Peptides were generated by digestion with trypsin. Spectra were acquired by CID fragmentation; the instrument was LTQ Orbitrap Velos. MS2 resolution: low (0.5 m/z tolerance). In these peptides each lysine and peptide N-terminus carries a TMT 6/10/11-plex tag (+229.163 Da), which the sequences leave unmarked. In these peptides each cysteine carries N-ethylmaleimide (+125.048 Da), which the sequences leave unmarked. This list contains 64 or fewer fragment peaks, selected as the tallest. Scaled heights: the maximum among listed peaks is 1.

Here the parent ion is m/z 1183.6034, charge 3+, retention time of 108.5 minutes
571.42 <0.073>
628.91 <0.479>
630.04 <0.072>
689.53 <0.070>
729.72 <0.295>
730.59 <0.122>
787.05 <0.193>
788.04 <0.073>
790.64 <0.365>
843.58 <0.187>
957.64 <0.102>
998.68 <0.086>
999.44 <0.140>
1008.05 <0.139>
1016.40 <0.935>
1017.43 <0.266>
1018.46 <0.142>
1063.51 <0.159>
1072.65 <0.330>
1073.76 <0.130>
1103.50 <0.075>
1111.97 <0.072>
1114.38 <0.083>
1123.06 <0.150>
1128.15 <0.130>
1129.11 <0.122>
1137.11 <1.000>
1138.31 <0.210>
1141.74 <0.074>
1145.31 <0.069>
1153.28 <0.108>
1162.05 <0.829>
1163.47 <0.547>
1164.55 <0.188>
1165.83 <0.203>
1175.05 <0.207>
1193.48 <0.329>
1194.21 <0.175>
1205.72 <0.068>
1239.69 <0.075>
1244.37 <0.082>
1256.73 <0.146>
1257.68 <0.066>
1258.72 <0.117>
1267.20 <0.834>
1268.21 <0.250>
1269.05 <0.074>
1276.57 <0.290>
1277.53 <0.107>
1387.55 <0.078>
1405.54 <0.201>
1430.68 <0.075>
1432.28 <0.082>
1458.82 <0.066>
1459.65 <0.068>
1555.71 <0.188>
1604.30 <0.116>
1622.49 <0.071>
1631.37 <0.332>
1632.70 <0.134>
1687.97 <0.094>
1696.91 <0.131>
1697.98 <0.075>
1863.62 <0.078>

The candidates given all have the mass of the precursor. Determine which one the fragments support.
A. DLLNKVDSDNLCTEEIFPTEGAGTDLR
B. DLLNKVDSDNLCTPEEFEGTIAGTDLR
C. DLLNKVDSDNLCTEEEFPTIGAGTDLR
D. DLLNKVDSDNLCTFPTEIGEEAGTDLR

The peptide is DLLNKVDSDNLCTEEIFPTEGAGTDLR (A).

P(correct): 0.99
Ion assignments:
- 628.91: b7++
- 689.53: y7
- 729.72: b9++
- 787.05: b10++
- 843.58: b11++
- 957.64: b12++
- 1008.05: b13++
- 1016.40: y10
- 1017.43: y10 isotope
- 1063.51: b14-H2O++
- 1072.65: b14++
- 1103.50: y19++
- 1128.15: b15-H2O++
- 1137.11: b15++
- 1141.74: b6
- 1163.47: y11
- 1164.55: y11 isotope
- 1193.48: b16++
- 1239.69: b7-NH3
- 1256.73: b7
- 1257.68: b7 isotope
- 1267.20: b17++
- 1276.57: y12
- 1277.53: y12 isotope
- 1387.55: y13-H2O
- 1405.54: y13
- 1458.82: b9
- 1459.65: b21++
- 1555.71: b10-NH3
- 1631.37: b25++
- 1687.97: b26++
- 1863.62: y16